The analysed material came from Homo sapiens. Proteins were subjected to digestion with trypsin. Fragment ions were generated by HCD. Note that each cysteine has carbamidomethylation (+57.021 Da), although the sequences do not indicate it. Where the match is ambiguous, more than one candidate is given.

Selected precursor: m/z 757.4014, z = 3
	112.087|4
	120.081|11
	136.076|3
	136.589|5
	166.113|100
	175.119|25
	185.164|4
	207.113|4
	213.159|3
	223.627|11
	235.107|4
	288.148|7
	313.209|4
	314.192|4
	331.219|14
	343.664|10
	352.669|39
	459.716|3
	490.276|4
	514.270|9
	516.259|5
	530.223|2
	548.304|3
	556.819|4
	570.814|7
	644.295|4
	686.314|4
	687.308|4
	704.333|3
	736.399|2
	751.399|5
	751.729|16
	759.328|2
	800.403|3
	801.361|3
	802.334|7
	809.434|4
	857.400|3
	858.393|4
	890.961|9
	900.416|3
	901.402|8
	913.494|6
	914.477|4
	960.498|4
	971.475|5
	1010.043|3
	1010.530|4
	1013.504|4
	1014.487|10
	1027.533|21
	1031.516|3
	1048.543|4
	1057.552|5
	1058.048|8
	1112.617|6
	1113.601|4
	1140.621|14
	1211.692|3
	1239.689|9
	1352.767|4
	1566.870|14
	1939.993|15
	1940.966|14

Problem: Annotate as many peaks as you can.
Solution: {"166.113": "y2²⁺", "352.669": "y5²⁺", "175.119": "y1", "1027.533": "b8", "751.729": "p-NH3³⁺", "1939.993": "b16", "331.219": "y2", "1140.621": "b9", "1566.870": "b13", "120.081": "imm. F", "223.627": "y3²⁺", "343.664": "y5-H2O²⁺", "1014.487": "y8-NH3", "1239.689": "b10", "890.961": "y14²⁺", "514.270": "b8²⁺", "901.402": "y7-NH3", "570.814": "b9²⁺", "802.334": "y6-NH3", "288.148": "y4²⁺", "1112.617": "a9", "913.494": "b7", "751.399": "p-H2O³⁺", "516.259": "y8²⁺", "1352.767": "b11", "185.164": "int LV-CO", "809.434": "y13²⁺", "314.192": "y2-NH3", "490.276": "b4", "687.308": "y5-NH3", "112.087": "imm. R-NH3", "960.498": "y15-NH3²⁺", "1048.543": "b17²⁺", "207.113": "a2", "313.209": "y2-H2O", "1013.504": "y8-H2O", "235.107": "b2", "686.314": "y5-H2O", "800.403": "b6", "1211.692": "a10", "1031.516": "y8", "459.716": "y7²⁺", "136.076": "imm. Y", "704.333": "y5", "213.159": "int LV", "1010.043": "y16-NH3²⁺", "900.416": "y7-H2O", "530.223": "int EEDR"}

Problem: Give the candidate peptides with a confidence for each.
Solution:
#1 FSVRYFLNLVLVDEEDRR: secure